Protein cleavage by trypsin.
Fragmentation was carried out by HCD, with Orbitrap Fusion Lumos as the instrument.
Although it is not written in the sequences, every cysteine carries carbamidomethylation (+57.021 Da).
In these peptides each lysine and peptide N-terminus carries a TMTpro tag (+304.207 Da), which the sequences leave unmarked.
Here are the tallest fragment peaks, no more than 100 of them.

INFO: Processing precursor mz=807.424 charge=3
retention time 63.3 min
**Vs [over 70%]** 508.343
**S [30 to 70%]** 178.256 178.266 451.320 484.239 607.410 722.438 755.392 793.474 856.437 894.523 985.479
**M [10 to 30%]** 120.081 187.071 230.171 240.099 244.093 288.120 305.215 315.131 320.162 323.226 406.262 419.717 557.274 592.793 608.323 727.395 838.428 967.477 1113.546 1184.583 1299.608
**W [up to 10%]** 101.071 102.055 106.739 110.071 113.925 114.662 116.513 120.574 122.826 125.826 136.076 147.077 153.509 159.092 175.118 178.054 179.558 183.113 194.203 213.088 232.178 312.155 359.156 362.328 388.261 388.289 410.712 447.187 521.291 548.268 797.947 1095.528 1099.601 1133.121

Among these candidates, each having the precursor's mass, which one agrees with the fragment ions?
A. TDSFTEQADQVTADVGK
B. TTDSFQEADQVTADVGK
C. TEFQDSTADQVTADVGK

Choose A, TDSFTEQADQVTADVGK. How many b and y ions match? 15 for A, 11 for B and 10 for C.

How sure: near certain, 99%
Labelled peaks: y1 451.32; y2 508.34; y3 607.41; y4 722.44; y5 793.47; y6 894.52; b1 406.26; b2 521.29; b3 608.32; b4 755.39; b5 856.44; b6 985.48; b7 1113.55; b8 1184.58; b9 1299.61; b5-H2O 838.43; b6-H2O 967.48; b7-H2O 1095.53; a4 727.40; internal-AD 187.07; internal-DQ 244.09; internal-TAD 288.12; internal-QAD 315.13; internal-TEQ 359.16; Q immonium 101.07; E immonium 102.06; F immonium 120.08; intact tag 305.22